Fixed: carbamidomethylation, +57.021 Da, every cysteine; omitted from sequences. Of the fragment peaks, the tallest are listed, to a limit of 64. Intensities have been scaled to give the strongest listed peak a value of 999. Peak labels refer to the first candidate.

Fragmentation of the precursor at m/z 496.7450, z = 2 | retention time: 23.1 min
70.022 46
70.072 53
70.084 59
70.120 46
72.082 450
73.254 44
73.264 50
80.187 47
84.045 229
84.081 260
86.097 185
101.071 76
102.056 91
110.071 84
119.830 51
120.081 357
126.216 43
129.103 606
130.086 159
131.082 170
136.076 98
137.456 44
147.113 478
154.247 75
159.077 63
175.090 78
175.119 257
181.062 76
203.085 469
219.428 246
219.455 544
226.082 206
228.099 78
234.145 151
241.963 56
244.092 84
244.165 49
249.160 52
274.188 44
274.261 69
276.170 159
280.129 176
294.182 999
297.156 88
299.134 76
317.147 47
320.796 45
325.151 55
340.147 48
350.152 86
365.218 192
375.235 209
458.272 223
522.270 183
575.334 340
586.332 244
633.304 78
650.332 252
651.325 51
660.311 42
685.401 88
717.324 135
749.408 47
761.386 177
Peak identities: 175.119 is y1 +R, 274.188 is y2 +V, 375.235 is y3 +T, 522.270 is y4 +M[+15.9949], 650.332 is y5 +Q, 749.408 is y6 +V, 244.092 is b2 +EN, 458.272 is y4-CH4SO, 586.332 is y5-CH4SO, 633.304 is y5-NH3, 685.401 is y6-CH4SO, 226.082 is b2-H2O, 325.151 is b3-H2O, 102.056 is a1, 72.082 is imm(V), 84.045 is imm(E-H2O), 101.071 is imm(Q)
Top candidate: ENVQM[+15.9949]TVR - very strong, 99%
Modifications: oxidation on M5 | Mass error: -0.2 ppm | Bonds covered: 6 of 7 | Source protein: Protein Obscurin (Obsc, A8DYP0) | Order not shown by the fragments: E1-N2

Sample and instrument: The material is from Drosophila melanogaster. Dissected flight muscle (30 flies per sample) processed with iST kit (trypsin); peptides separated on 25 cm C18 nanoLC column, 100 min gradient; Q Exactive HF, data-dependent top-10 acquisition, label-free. Conditions of this sample: material: flight muscle. The proteins underwent trypsin digestion. Acquisition: HCD on Q Exactive HF.